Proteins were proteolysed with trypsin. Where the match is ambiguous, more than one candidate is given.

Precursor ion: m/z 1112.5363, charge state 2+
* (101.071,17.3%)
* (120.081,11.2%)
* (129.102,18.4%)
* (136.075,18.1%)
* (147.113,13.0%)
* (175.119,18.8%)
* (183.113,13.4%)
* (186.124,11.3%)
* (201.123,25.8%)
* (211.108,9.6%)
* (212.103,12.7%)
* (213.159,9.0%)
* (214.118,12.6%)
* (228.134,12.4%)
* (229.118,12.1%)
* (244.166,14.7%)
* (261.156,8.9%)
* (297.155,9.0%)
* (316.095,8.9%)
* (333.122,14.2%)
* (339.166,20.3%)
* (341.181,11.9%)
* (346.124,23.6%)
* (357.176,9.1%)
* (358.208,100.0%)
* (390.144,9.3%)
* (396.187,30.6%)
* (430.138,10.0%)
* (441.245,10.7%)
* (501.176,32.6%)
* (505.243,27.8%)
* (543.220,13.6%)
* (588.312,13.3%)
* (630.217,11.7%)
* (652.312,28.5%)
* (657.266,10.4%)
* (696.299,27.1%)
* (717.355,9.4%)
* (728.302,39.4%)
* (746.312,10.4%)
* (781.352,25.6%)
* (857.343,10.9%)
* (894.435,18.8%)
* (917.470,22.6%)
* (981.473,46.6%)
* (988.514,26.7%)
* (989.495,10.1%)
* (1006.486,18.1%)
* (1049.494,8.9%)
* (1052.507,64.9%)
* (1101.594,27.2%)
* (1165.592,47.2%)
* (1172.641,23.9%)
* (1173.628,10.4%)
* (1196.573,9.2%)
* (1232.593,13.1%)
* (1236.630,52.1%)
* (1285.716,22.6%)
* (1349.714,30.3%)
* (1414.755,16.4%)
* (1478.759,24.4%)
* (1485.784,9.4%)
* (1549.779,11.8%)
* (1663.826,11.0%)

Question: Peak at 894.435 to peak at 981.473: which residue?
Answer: The residue matching the gap of 87.038 is serine (S), residue mass 87.032.

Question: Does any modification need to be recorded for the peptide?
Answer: Yes, this peptide has oxidation on M5 and oxidation on M17.

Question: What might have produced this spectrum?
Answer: EVQGM(ox)NAELALASLEFM(ox)PNK (confident)

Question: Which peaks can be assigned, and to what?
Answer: 101.071: Q immonium, 120.081: F immonium, 129.102: y1-H2O, 147.113: y1, 201.123: a2, 211.108: b2-H2O, 212.103: PN internal, 228.134: VQ internal, 229.118: b2, 261.156: y2, 333.122: QGM(ox) internal, 339.166: b3-H2O, 341.181: y3-NH3, 357.176: b3, 358.208: y3, 390.144: GM(ox)NA internal, 396.187: b4-H2O, 441.245: y4-CH4SO, 505.243: y4, 543.220: b5-H2O, 588.312: y5-CH4SO, 652.312: y5, 657.266: b6-H2O, 717.355: y6-CH4SO, 728.302: b7-H2O, 746.312: b7, 781.352: y6, 857.343: b8-H2O, 894.435: y7, 917.470: y8-CH4SO, 981.473: y8, 988.514: y9-CH4SO, 1052.507: y9, 1101.594: y10-CH4SO, 1165.592: y10, 1236.630: y11, 1285.716: y12-CH4SO, 1349.714: y12, 1414.755: y13-CH4SO, 1478.759: y13, 1485.784: y14-CH4SO, 1549.779: y14, 1663.826: y15